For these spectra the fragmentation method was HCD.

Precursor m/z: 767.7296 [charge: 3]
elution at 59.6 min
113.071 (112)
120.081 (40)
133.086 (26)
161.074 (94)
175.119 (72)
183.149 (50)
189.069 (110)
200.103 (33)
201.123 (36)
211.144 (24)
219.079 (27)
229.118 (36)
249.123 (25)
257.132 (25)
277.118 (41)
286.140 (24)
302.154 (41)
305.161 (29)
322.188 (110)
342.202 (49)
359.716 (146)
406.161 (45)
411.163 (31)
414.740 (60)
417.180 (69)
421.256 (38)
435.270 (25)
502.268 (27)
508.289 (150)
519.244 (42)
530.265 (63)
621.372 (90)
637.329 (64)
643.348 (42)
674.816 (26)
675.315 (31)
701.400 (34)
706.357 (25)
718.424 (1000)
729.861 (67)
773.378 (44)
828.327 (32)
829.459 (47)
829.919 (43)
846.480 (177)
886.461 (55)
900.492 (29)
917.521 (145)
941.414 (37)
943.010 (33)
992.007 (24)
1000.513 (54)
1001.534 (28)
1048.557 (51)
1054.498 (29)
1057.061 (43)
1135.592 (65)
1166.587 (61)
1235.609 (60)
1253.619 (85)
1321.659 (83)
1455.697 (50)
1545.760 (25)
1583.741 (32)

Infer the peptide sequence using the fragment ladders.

For precursor m/z 767.7296 and charge 3+: neutral mass 2300.167 Da.

y series, read from the C-terminus, beginning at water plus a proton (19.018):
y1 175.119: +156.101 = R
y2 322.188: +147.069 = F
y3 421.256: +99.068 = V
y4 508.289: +87.033 = S
y5 621.372: +113.083 = L/I
y6 718.424: +97.052 = P
y7 846.480: +128.056 = Q
y8 917.521: +71.041 = A
y9 1048.557: +131.036 = M
y10 1135.592: +87.035 = S
y 1321.659: +186.067 = maybe W, or A + D, or E + G; order not shown
y 1545.760: +224.101 = maybe H + S; order not shown
Step from the final y ion to the whole peptide (MH+): 755.41 = a gap, not read here

b ladder as read from the N-terminus, with a proton (1.007) as the base:
b2 189.069: +188.062 = maybe G + M, or S + T; order not shown
b3 302.154: +113.085 = L/I
b4 417.180: +115.026 = D
b5 530.265: +113.085 = L/I
b6 643.348: +113.083 = L/I
b 1166.587: +523.239 = a gap, not read here
b 1253.619: +87.032 = S
b 1455.697: +202.078 = maybe A + M, or D + S, or T + T; order not shown

Across the two ladders, b 643.348 to the complement of y 1545.760: 113.07 = L/I

From these steps alone: <188.062>LDLLL<224.101><186.067>SMAQPLSVFR. L stands for leucine or isoleucine, which have the same mass.

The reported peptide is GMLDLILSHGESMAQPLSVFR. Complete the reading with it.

GM accounts for the 188.062 gap (calc. 188.062).
SH accounts for the 224.101 gap (calc. 224.091).
GE accounts for the 186.067 gap (calc. 186.064).
Calculated mass 2300.166 Da; observed 2300.167 Da.

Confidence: 0.99
Peak identities: 120.081 is imm. F | 161.074 is a2 | 175.119 is y1 | 183.149 is int. PL-28 | 189.069 is b2 | 200.103 is int. AQ | 201.123 is int. LS | 211.144 is int. PL | 219.079 is int. SM | 229.118 is int. LD | 302.154 is b3 | 305.161 is y2-17 | 322.188 is y2 | 342.202 is int. LDL | 359.716 is y6(2+) | 411.163 is int. SHGE | 414.740 is y7-18(2+) | 417.180 is b4 | 421.256 is y3 | 502.268 is a5 | 508.289 is y4 | 530.265 is b5 | 621.372 is y5 | 643.348 is b6 | 701.400 is y6-17 | 718.424 is y6 | 729.861 is y13(2+) | 773.378 is y14(2+) | 829.459 is y7-17 | 829.919 is y15(2+) | 846.480 is y7 | 886.461 is y16(2+) | 900.492 is y8-17 | 917.521 is y8 | 943.010 is y17(2+) | 992.007 is y18-17(2+) | 1000.513 is y18(2+) | 1048.557 is y9 | 1057.061 is y19(2+) | 1135.592 is y10 | 1166.587 is b11 | 1235.609 is b12-18 | 1253.619 is b12 | 1321.659 is y12 | 1455.697 is b14 | 1545.760 is y14